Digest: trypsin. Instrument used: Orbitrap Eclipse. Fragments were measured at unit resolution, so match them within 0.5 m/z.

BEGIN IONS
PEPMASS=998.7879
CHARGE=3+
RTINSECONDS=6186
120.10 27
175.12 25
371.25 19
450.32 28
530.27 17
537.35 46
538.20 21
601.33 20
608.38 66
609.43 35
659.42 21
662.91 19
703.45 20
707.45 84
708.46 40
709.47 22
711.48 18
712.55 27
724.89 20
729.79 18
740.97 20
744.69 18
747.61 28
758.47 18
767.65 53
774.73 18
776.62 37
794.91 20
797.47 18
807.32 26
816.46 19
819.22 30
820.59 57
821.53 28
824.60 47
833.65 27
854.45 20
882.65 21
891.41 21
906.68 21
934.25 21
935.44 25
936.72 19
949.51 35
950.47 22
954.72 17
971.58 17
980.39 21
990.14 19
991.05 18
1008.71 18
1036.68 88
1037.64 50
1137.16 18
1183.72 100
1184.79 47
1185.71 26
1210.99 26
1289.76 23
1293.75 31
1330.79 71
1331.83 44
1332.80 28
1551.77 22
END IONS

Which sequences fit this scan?
EREDEM[Oxidation]QTGSEDAGLFFSEIVASGFAR
Match confidence: 99%

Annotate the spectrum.
y_1 +R 175.12, y_4 +GFA 450.32, y_5 +S 537.35, y_6 +A 608.38, y_7 +V 707.45, y_8 +I 820.59, y_9 +E 949.51, y_10 +S 1036.68, y_11 +F 1183.72, y_12 +F 1330.79, b_4 530.27, b_5 +E 659.42, b_12²⁺ 712.55, b_14 +AG 1551.77, b_14²⁺ 776.62, b_16²⁺ +LF 906.68, b_14-H2O²⁺ 767.65, b_17²⁺ or y_19²⁺ 980.39, F immonium 120.10, y_5 13C 538.20, y_6 13C 609.43, y_7 13C 708.46, y_8 13C 821.53, y_9 13C 950.47, y_10 13C 1037.64, y_11 13C 1184.79, y_12 13C 1331.83